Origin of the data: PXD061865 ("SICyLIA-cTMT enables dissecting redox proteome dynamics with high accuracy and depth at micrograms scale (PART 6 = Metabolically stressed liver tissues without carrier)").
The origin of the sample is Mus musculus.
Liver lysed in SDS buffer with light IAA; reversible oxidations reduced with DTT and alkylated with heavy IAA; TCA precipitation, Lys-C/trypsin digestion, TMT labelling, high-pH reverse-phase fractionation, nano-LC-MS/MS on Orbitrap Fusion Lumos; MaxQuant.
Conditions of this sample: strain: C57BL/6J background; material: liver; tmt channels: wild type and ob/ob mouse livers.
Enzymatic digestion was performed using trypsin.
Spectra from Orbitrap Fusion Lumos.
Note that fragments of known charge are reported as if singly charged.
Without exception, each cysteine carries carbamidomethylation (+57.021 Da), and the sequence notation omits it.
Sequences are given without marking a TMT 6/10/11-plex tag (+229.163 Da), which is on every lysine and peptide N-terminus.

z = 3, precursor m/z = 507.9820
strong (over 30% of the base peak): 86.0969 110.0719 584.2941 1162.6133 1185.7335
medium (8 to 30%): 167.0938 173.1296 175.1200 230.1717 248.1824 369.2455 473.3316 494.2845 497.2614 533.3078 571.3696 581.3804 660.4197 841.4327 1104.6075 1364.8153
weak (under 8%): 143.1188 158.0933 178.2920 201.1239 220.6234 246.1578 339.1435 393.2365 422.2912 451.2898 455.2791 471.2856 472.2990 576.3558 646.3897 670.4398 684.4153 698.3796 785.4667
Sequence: LQ(+0.98)VVDRPLPVR [fairly high, 95%]
Theoretical neutral mass: 1520.9242 Da
Mass error: +0.0 ppm
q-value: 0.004
Protein: Fatty acid synthase (Fasn, P19096)
Location: 374-384
Neutral mass: 1520.924 Da
Order not shown by the fragments: L1-Q2, P7-L8, P9-V10
Ions assigned:
m/z 175.1200: y(1)
m/z 581.3804: y(5)
m/z 369.2455: y(6)++
m/z 472.2990: b(2)
m/z 571.3696: b(3)
m/z 670.4398: b(4)
m/z 785.4667: b(5)
m/z 471.2856: b(6)++
m/z 576.3558: b(8)++
m/z 158.0933: y(1)-NH3
m/z 86.0969: Imm-L/I
m/z 230.1717: cleaved tag